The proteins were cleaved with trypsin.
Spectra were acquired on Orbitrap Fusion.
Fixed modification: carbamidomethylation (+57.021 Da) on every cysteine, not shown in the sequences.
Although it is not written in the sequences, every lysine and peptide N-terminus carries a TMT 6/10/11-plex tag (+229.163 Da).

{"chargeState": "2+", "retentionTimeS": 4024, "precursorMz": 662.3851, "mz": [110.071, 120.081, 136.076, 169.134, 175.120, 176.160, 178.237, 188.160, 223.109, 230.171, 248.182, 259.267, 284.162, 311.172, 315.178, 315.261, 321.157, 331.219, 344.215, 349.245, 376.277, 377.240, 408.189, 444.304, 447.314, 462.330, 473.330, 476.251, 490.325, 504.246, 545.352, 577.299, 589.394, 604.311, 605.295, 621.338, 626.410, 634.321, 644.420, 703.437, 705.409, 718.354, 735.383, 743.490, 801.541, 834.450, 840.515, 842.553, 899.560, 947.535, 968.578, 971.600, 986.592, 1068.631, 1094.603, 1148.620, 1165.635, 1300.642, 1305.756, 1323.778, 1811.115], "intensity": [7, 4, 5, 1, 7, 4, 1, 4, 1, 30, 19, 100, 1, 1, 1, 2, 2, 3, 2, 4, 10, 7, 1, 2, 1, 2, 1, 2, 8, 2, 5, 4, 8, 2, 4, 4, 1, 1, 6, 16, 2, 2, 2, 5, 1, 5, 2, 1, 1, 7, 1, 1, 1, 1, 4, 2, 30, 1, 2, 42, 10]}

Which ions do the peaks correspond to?
mz,ion
120.081,Imm-F
136.076,Imm-Y
175.120,y1
230.171,whole tag
284.162,int. PVS
311.172,y5 2+
321.157,y2-NH3
349.245,a1
377.240,b1
408.189,y3-NH3
462.330,a2
490.325,b2
589.394,b3
604.311,y5-NH3
621.338,y5
703.437,b4
718.354,y6-NH3
735.383,y6
834.450,y7
899.560,b6
947.535,y8
968.578,b7-H2O
986.592,b7

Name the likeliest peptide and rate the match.
FIVNPVSYR (0.99)

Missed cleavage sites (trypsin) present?
No missed cleavages.

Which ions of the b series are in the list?
b1, b2, b3, b4, b6 and b7.

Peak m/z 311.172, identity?
m/z 311.172: y5 2+, the last 5 residues (PVSYR), charge 2+.